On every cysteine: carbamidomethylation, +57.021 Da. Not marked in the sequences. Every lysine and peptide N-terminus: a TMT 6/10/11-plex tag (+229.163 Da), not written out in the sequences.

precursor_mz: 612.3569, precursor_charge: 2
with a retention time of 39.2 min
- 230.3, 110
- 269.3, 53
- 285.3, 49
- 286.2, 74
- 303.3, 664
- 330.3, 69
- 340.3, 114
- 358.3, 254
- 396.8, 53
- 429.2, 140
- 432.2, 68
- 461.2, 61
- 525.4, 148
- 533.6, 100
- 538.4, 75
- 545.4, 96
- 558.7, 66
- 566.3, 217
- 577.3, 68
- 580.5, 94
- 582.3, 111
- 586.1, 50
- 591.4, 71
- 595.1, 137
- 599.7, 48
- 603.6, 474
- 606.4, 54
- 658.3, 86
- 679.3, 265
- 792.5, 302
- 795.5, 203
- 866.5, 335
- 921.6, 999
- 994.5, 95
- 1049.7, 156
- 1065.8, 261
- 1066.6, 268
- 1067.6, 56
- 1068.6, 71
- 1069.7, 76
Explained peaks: y2-H2O (285.3), y2-NH3 (286.2), y2 (303.3), a1 (330.3), b4^2 (340.3), b1 (358.3), b5^2 (396.8), b2 (429.2), y3 (432.2), b7^2 (525.4), a3 (538.4), y4 (545.4), b3 (566.3), p-H2O^2 (603.6), y5 (658.3), b4 (679.3), b5 (792.5), y6 (795.5), y7 (866.5), b6 (921.6), b7 (1049.7)
Proposed peptide: QAHLIEQR (firm, 99%)
Formula: C50[13C]4H91N16[15N]O15; Precursor mass error: +0.6 ppm; Protein match: Calpain-type cysteine protease ADL1 (PAPYR_1126, A0ABQ8V085); Protein positions: 1383-1390; Taxon: Paratrimastix pyriformis; Observed mass: 1222.699 Da; Residues the ladder does not order: none

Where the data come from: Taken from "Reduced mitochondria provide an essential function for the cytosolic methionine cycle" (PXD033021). The sample material stems from Paratrimastix pyriformis. Recorded for this sample: material: cells; tmt channels: differential centrifugation subcellular fractions (LOPIT). The proteins underwent trypsin digestion. Instrument: Orbitrap Fusion (fragmentation by CID). Fragment tolerance: 0.5 m/z.